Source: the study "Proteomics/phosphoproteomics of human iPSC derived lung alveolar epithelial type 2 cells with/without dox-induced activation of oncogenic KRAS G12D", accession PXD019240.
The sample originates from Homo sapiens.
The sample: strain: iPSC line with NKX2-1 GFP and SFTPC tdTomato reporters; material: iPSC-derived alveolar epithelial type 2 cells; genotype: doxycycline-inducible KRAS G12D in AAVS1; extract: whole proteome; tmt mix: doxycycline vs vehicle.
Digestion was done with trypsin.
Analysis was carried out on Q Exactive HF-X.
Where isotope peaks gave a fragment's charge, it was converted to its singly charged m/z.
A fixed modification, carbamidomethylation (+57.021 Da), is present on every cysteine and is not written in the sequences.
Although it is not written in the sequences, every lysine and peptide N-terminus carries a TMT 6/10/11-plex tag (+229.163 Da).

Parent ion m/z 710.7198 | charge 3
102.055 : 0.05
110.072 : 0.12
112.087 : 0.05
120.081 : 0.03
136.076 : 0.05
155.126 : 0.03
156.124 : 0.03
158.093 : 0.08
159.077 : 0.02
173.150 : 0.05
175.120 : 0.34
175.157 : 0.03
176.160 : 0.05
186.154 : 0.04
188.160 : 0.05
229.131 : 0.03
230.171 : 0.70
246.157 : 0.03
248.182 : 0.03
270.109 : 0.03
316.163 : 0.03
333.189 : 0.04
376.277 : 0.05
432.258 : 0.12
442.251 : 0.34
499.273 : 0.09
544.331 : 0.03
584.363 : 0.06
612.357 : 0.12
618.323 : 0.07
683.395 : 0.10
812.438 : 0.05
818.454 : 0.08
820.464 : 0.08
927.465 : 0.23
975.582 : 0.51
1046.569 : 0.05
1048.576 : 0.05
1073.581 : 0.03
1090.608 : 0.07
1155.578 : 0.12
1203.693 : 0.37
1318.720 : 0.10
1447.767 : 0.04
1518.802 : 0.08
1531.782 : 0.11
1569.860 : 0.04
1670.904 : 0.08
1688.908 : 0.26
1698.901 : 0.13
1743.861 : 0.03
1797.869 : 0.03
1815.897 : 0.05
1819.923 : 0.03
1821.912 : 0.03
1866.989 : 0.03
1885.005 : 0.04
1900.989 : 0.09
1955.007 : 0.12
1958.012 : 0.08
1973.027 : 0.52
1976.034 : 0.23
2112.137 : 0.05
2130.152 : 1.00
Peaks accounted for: y1 at 175.120 | y2 at 246.157 | y3 at 333.189 | y4 at 432.258 | y6 at 618.323 | y7 at 975.582 | y8 at 1090.608 | y9 at 1203.693 | y10 at 1318.720 | y11 at 1447.767 | y12 at 1518.802 | y14 at 1688.908 | b2 at 442.251 | b3 at 499.273 | b4 at 612.357 | b5 at 683.395 | b6 at 812.438 | b7 at 927.465 | b9 at 1155.578 | b11 at 1569.860 | b12 at 1698.901 | b14 at 1885.005 | y1-NH3 at 158.093 | y2-NH3 at 229.131 | y3-NH3 at 316.163 | y8-NH3 at 1073.581 | y14-H2O at 1670.904 | b14-H2O at 1866.989 | a4 at 584.363 | precursor at 2130.152 | internal-SA at 159.077 | internal-KGE at 544.331 | immonium E at 102.055 | immonium R-NH3 at 112.087 | cleaved tag at 230.171
First choice: PDGLAEDIDKGEVSAR [firm, 99%]
PTMs: only the fixed ones
Molecular formula: C85[13C]8H154N22[15N]2O32
Calculated monoisotopic mass: 2129.1370 Da
Precursor mass error: +0.3 ppm
Explained intensity: 71%
Backbone bonds with an ion: 14 of 15
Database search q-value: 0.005
Protein: Elongation factor 2 (EEF2, P13639)
Protein's organism: Homo sapiens
Peptide ends: one end was not made by the enzyme
Order not fixed by the main ion series: P1-D2